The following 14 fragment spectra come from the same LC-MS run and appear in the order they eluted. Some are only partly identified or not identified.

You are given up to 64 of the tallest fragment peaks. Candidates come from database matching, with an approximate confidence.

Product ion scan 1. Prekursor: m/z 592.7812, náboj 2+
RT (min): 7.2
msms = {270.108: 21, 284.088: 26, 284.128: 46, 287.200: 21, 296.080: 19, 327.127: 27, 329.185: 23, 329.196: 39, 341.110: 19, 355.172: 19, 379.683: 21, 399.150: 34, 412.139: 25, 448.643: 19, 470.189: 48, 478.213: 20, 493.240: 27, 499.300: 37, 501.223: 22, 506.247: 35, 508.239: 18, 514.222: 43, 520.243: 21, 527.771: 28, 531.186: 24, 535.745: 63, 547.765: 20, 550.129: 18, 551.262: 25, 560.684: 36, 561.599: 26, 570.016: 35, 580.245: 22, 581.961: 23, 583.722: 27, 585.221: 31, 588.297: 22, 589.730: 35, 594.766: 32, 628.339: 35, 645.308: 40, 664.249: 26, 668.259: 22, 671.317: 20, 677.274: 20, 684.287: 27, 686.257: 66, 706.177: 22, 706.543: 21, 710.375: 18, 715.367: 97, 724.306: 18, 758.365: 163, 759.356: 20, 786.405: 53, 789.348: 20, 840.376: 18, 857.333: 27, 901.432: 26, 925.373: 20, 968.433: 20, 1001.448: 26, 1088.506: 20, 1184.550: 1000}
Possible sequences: {"PGEDASEPVQR": "99%"}
Formula: C48H77N15O20; Species: Akkermansia muciniphila; Order not fixed by the main ion series: P1-E3, P8-R11
Peak assignments: 499.300 -> y4, 628.339 -> y5, 715.367 -> y6, 786.405 -> y7, 901.432 -> y8, 284.128 -> b3, 399.150 -> b4, 470.189 -> b5, 686.257 -> b7, 535.745 -> y10-NH3 2+, 668.259 -> b7-H2O, 1184.550 -> prec

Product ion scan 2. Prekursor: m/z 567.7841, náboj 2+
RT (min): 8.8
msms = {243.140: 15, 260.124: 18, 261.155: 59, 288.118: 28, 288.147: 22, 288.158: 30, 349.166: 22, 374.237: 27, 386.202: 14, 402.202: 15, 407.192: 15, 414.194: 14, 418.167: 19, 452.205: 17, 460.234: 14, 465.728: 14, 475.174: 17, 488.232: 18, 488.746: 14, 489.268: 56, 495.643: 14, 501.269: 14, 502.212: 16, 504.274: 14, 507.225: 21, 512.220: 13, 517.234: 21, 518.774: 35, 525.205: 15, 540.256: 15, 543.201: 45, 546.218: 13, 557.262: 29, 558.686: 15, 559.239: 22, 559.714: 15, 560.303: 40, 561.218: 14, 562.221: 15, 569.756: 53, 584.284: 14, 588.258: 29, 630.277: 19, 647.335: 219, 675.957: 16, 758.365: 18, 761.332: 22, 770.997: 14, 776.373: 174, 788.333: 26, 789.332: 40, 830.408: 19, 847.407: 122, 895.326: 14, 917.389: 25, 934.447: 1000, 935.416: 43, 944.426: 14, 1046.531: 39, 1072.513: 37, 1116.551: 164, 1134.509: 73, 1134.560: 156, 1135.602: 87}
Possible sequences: {"TVSAESADLNK": "99%"}
Formula: C46H79N13O20; Species: Akkermansia muciniphila; Order not fixed by the main ion series: T1-V2, N10-K11
Peak assignments: 261.155 -> y2, 374.237 -> y3, 489.268 -> y4, 560.303 -> y5, 647.335 -> y6, 776.373 -> y7, 847.407 -> y8, 934.447 -> y9, 288.158 -> b3, 488.232 -> b5, 761.332 -> b8, 758.365 -> y7-H2O, 557.262 -> b6-H2O, 1134.560 -> prec, 288.118 -> internal-SAE

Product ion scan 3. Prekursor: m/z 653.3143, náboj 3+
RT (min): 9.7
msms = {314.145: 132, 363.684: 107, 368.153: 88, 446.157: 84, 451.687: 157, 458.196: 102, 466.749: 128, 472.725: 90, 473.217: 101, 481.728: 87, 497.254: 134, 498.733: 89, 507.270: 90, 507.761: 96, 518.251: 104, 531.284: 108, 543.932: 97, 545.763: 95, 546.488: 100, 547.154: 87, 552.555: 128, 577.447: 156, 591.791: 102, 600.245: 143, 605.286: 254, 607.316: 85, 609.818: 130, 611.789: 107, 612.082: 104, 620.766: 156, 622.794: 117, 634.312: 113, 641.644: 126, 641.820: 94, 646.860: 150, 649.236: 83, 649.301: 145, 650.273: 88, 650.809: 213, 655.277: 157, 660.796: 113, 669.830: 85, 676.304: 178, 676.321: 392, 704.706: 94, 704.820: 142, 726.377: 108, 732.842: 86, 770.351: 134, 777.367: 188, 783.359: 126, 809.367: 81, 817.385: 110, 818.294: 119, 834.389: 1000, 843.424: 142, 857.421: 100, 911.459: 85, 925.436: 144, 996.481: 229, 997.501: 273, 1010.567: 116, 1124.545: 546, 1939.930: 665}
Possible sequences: {"VM[Oxidation]IHQVSGGAQGTASDVER": "85%", "VMIH[Oxidation]QVSGGAQGTASDVER": "5%"}
The peaks do not settle the modification site.
Formula: C79H132N26O30S; Species: Akkermansia muciniphila; Order not fixed by the main ion series: V1-H4, Q5-G8, D16-R19
Peak assignments (top candidate): 518.251 -> y4, 605.286 -> y5, 676.321 -> y6, 777.367 -> y7, 834.389 -> y8, 481.728 -> y9 2+, 545.763 -> y11 2+, 497.254 -> b4, 925.436 -> b9, 996.481 -> b10, 1124.545 -> b11, 641.820 -> b13 2+, 472.725 -> y9-H2O 2+, 473.217 -> y9-NH3 2+, 314.145 -> internal-GGAQ

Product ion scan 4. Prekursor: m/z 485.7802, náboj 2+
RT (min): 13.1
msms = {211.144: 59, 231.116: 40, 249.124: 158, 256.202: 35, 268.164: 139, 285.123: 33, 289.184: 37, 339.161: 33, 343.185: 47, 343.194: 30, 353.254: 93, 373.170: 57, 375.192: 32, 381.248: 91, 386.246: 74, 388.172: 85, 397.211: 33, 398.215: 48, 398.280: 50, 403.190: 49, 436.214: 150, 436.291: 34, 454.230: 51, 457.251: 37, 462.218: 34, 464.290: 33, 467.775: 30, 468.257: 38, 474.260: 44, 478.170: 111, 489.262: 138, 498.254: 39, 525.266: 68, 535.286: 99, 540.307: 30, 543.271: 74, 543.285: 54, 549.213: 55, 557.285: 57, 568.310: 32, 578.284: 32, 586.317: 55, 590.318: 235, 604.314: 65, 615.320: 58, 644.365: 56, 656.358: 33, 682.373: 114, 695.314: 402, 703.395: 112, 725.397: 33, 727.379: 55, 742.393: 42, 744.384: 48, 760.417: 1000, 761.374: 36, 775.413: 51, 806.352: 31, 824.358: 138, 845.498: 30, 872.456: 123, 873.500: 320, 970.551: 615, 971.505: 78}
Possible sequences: {"PLGLTAEAAK": "99%"}
Formula: C43H75N11O14; Species: Akkermansia muciniphila; Order not fixed by the main ion series: A6-E7, A8-K10
Peak assignments: 289.184 -> y3, 489.262 -> y5, 703.395 -> y7, 760.417 -> y8, 873.500 -> y9, 211.144 -> b2, 268.164 -> b3, 381.248 -> b4, 682.373 -> b7, 343.194 -> y7-H2O 2+, 353.254 -> a4, 970.551 -> prec, 373.170 -> internal-TAEA

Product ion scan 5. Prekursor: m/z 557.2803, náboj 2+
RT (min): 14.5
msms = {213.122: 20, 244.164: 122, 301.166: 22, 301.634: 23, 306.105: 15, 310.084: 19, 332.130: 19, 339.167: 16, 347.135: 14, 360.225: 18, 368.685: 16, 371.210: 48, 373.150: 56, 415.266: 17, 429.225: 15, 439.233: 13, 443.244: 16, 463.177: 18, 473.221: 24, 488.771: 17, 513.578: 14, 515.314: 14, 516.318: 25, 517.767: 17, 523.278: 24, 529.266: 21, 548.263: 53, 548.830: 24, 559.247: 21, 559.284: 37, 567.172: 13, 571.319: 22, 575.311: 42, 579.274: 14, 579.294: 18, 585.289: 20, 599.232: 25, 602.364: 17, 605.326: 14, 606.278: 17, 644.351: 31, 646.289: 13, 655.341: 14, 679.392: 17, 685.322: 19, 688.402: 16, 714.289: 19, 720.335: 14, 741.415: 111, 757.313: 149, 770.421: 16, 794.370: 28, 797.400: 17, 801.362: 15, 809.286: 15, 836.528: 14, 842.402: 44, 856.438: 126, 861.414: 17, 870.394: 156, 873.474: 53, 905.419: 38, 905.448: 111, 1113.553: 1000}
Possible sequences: unknown

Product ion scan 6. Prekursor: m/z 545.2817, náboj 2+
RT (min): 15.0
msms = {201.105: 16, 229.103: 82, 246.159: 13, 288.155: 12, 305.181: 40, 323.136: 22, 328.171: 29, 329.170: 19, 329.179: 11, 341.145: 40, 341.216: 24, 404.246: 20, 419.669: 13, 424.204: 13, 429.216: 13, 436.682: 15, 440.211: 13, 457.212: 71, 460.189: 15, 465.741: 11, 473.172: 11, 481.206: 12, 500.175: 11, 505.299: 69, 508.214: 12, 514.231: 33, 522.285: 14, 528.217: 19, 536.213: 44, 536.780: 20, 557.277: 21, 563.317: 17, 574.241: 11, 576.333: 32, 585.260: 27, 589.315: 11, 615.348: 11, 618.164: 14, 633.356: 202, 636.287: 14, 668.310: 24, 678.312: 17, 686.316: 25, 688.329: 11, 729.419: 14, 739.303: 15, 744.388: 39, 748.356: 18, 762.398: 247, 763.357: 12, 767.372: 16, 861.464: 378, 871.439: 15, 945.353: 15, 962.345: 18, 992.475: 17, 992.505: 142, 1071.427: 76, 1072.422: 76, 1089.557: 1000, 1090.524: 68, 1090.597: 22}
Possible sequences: {"PMVEGATVSAK": "99%"}
Formula: C46H80N12O16S; Species: Akkermansia muciniphila; Order not fixed by the main ion series: S9-K11
Peak assignments: 305.181 -> y3, 404.246 -> y4, 505.299 -> y5, 576.333 -> y6, 633.356 -> y7, 762.398 -> y8, 861.464 -> y9, 992.505 -> y10, 229.103 -> b2, 328.171 -> b3, 457.212 -> b4, 514.231 -> b5, 686.316 -> b7, 288.155 -> y3-NH3, 615.348 -> y7-H2O, 744.388 -> y8-H2O, 668.310 -> b7-H2O, 767.372 -> b8-H2O, 201.105 -> a2, 429.216 -> a4, 1089.557 -> prec, 329.179 -> internal-GATV

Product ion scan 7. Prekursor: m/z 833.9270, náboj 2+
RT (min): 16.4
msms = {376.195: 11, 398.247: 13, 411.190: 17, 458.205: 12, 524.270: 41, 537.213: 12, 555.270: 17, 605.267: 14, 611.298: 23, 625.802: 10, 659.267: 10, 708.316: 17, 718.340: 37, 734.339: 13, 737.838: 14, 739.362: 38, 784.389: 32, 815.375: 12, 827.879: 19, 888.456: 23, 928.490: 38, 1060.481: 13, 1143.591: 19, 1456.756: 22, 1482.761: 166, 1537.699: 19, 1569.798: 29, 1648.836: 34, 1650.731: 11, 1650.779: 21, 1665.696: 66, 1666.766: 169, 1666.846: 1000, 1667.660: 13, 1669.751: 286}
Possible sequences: {"PSPELSQPIDVEVEK": "90%"}
Formula: C73H119N17O27; Species: Akkermansia muciniphila; Order not fixed by the main ion series: P3-E4, P8-K15
Peak assignments: 928.490 -> y8, 1143.591 -> y10, 1482.761 -> y13, 1569.798 -> y14, 411.190 -> b4, 524.270 -> b5, 611.298 -> b6, 739.362 -> b7, 1666.846 -> prec

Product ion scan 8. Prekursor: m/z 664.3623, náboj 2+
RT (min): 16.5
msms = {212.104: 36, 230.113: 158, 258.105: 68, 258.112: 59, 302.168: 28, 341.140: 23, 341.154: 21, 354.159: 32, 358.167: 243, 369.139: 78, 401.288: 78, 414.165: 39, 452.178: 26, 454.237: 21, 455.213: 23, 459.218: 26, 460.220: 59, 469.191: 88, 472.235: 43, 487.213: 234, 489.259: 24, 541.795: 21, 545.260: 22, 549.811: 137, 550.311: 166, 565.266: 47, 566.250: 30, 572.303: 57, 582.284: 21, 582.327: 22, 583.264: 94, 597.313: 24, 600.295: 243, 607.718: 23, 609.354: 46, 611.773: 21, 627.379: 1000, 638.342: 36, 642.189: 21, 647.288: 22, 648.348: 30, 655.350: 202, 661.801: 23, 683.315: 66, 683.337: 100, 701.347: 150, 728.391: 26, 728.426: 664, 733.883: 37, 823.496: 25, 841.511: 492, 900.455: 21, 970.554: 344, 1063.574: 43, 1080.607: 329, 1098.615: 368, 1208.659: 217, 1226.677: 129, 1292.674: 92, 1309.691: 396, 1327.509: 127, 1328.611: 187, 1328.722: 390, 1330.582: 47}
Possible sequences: {"TQQELTPELIR": "99%"}
Formula: C57H98N16O20; Species: Akkermansia muciniphila; Order not fixed by the main ion series: P7-E8, L9-R11
Peak assignments: 401.288 -> y3, 627.379 -> y5, 728.426 -> y6, 841.511 -> y7, 970.554 -> y8, 1098.615 -> y9, 549.811 -> y9 2+, 1226.677 -> y10, 230.113 -> b2, 358.167 -> b3, 487.213 -> b4, 600.295 -> b5, 701.347 -> b6, 823.496 -> y7-H2O, 1080.607 -> y9-H2O, 1208.659 -> y10-H2O, 212.104 -> b2-H2O, 341.140 -> b3-NH3, 582.284 -> b5-H2O, 583.264 -> b5-NH3, 683.337 -> b6-H2O, 459.218 -> a4, 572.303 -> a5, 655.350 -> prec-H2O 2+, 258.105 -> internal-QE, 550.311 -> y9 2+ 13C

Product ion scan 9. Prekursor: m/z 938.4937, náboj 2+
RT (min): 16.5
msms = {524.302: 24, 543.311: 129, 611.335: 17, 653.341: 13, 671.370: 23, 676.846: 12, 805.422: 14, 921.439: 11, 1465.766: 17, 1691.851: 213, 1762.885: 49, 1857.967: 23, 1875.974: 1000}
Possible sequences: {"IAPEISGHDATLQPAIDK": "90%"}
Formula: C82H134N22O28; Species: Akkermansia muciniphila; Order not fixed by the main ion series: P3-E4, G7-H8, D9-L12, P14-K18
Peak assignments: 543.311 -> y5, 671.370 -> y6, 676.846 -> y13 2+, 1465.766 -> y14, 1691.851 -> y16, 1762.885 -> y17, 524.302 -> b5, 611.335 -> b6, 805.422 -> b8, 1875.974 -> prec

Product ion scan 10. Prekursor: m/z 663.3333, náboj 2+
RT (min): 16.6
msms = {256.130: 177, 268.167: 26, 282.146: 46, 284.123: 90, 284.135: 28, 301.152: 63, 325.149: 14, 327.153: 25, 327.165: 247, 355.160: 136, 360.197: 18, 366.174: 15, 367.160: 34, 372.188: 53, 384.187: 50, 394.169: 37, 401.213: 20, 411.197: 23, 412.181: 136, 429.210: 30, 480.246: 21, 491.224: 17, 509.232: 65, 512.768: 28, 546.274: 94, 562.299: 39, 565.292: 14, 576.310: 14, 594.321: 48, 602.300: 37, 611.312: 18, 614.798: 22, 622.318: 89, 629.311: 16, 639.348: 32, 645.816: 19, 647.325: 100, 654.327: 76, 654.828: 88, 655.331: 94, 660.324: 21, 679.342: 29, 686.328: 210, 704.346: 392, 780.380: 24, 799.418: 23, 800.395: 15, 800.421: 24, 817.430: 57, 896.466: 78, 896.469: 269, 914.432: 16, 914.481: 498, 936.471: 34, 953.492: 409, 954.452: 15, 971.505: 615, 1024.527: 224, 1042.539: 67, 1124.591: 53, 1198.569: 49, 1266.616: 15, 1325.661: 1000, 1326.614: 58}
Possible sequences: {"SN[Ammonia-loss]VAGPLGTWNAR": "65%", "something unlisted": "35%"}
Peak assignments: 360.197 -> y3, 546.274 -> y4, 647.325 -> y5, 704.346 -> y6, 817.430 -> y7, 914.481 -> y8, 971.505 -> y9, 1042.539 -> y10, 284.123 -> b3, 355.160 -> b4, 412.181 -> b5, 509.232 -> b6, 622.318 -> b7, 679.342 -> b8, 780.380 -> b9, 629.311 -> y5-H2O, 686.328 -> y6-H2O, 799.418 -> y7-H2O, 800.395 -> y7-NH3, 896.469 -> y8-H2O, 953.492 -> y9-H2O, 1024.527 -> y10-H2O, 512.768 -> y10-H2O 2+, 1124.591 -> y11-NH3, 562.299 -> y11-H2O 2+, 394.169 -> b5-H2O, 491.224 -> b6-H2O, 256.130 -> a3, 327.165 -> a4, 384.187 -> a5, 594.321 -> a7, 654.327 -> prec-H2O 2+, 1325.661 -> prec, 325.149 -> internal-N[Ammonia-loss]VAG, 654.828 -> prec-H2O 2+ 13C, 655.331 -> prec-H2O 2+ 13C2, 800.421 -> y7-H2O 13C

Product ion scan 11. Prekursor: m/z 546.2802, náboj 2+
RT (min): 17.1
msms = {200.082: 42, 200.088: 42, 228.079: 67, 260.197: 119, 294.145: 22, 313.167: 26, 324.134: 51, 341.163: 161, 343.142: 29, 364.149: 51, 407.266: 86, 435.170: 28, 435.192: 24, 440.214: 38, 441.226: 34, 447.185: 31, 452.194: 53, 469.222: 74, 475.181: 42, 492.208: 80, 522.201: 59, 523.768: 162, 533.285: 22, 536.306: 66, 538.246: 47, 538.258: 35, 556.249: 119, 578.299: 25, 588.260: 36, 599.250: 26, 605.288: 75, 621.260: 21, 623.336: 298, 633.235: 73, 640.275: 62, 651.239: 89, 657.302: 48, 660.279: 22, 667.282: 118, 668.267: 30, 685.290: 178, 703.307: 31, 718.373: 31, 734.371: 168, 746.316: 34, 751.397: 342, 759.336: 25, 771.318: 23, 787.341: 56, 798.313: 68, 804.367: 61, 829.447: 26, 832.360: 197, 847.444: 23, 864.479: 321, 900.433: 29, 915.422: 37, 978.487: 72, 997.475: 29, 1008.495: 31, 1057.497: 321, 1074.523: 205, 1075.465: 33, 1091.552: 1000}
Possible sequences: no peptide assigned

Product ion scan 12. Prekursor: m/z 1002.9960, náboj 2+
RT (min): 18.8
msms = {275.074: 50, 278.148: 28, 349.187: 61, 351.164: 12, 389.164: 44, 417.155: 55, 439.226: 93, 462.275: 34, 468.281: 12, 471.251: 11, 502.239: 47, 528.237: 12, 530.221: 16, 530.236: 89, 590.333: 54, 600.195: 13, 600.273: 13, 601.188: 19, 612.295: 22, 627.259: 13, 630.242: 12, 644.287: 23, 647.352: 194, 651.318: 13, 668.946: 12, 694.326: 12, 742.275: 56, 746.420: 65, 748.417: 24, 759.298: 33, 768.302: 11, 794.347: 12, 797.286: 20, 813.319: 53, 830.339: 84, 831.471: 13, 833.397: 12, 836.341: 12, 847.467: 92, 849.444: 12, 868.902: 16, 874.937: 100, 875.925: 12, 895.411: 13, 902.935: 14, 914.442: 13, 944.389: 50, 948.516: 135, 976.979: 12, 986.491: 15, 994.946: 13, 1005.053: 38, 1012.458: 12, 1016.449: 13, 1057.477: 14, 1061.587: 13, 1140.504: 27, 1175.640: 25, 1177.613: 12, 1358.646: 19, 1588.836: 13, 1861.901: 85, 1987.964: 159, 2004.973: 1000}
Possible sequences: {"AANC[Carbamidomethyl]LNN[Deamidated]ANITTVGQLAMK": "80%", "AANC[Carbamidomethyl]LN[Deamidated]NANITTVGQLAMK": "20%"}
The peaks do not settle the modification site.
Species: Akkermansia muciniphila
Peak assignments (top candidate): 278.148 -> y2, 349.187 -> y3, 462.275 -> y4, 590.333 -> y5, 647.352 -> y6, 746.420 -> y7, 847.467 -> y8, 948.516 -> y9, 1061.587 -> y10, 1175.640 -> y11, 1588.836 -> y15, 874.937 -> y16 2+, 417.155 -> b4, 530.236 -> b5, 644.287 -> b6, 759.298 -> b7, 830.339 -> b8, 944.389 -> b9, 1057.477 -> b10, 1358.646 -> b13, 627.259 -> b6-NH3, 742.275 -> b7-NH3, 813.319 -> b8-NH3, 1140.504 -> b11-H2O, 2004.973 -> prec

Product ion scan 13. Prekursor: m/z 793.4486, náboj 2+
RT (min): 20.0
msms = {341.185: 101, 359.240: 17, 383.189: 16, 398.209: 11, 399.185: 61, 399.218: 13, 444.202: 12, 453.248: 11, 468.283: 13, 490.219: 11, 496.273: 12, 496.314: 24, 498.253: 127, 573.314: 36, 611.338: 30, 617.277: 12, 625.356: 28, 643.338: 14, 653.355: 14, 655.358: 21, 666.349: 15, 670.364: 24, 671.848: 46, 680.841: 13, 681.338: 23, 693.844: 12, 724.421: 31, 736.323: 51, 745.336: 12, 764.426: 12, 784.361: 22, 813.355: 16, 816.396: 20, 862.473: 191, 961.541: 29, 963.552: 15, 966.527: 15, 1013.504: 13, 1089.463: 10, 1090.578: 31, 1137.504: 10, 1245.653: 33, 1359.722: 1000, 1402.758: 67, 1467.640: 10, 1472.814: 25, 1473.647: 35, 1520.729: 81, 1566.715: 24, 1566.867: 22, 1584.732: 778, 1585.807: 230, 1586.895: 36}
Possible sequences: {"LIPTAEVPVTNLYR": "80%", "something unlisted": "20%"}
Peak assignments: 666.349 -> y5, 862.473 -> y7, 961.541 -> y8, 1090.578 -> y9, 1359.722 -> y12, 1472.814 -> y13, 496.314 -> b5, 625.356 -> b6, 724.421 -> b7, 1245.653 -> y11-NH3, 671.848 -> y12-NH3 2+, 399.185 -> internal-PTAE, 498.253 -> internal-PTAEV

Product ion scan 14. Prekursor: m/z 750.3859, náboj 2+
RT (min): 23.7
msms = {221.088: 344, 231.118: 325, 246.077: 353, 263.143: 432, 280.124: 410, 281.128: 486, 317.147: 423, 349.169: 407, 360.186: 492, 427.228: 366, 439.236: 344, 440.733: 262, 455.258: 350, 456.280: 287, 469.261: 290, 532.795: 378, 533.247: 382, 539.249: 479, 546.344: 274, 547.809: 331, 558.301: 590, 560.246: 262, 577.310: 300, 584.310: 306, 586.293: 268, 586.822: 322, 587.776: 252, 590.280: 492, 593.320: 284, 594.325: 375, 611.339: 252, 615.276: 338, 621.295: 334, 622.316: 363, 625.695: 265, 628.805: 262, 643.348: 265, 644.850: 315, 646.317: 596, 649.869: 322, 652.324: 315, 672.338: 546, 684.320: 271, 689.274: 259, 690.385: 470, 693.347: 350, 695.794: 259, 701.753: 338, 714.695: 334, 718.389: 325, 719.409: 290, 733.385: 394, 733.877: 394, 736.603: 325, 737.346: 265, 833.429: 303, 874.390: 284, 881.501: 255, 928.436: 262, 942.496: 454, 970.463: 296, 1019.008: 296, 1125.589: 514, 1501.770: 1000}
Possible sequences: {"LITAGSFGTLTASNF": "70%", "something unlisted": "30%"}
Peak assignments: 280.124 -> y2, 539.249 -> y5, 652.324 -> y6, 456.280 -> b5, 690.385 -> b7

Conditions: Taxonomy: Akkermansia muciniphila ATCC BAA-835. Protein cleavage by trypsin. Data acquired on timsTOF Pro.